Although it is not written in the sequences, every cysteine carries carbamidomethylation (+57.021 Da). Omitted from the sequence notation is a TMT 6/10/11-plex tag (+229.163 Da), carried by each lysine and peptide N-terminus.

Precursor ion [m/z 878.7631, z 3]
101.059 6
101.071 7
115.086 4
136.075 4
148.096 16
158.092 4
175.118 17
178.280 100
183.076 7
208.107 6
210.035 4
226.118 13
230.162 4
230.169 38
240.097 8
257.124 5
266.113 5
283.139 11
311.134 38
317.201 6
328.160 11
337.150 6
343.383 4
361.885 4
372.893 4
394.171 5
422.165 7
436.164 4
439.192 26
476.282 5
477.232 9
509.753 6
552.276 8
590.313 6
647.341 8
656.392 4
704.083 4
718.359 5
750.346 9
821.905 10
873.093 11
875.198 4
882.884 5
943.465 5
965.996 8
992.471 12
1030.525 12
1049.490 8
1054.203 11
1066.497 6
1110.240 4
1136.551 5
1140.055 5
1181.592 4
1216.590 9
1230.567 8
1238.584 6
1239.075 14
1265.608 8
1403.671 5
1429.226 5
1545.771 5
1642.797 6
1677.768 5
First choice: SCICLEGYEGKNCELSTR
Chance of being right: 0.99
Modifications: only the fixed ones
Error: +0.8 ppm
Explained intensity: 24%
Bonds covered: 10 of 17
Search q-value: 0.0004
Precursor neutral mass: 2633.267 Da
Cleavage: one end was not made by the enzyme
Ion assignments: 230.169 = whole tag | 175.118 = y1+ | 992.471 = b6+ | 821.905 = y12++ | 477.232 = b2+ | 750.346 = b4+ | 1049.490 = b7+ | 647.341 = y9++ | 590.313 = b3+ | 1642.797 = y12+ | 317.201 = b1+ | 476.282 = y4+ | 1136.551 = b15++ | 136.075 = imm. Y | 158.092 = y1-NH3+

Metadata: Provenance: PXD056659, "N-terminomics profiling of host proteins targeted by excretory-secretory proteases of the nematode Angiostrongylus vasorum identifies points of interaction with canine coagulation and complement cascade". The study's record names Canis lupus familiaris and Angiostrongylus vasorum. The sample: material: serum; health: healthy; tmt channels: Angiostrongylus vasorum ESP-treated and PBS control, 5 dogs each; extract: post-polymer N-terminal peptides (TAILS). Digestion enzyme: trypsin. The measurements used Orbitrap Fusion Lumos as the mass spectrometer and HCD for fragmentation.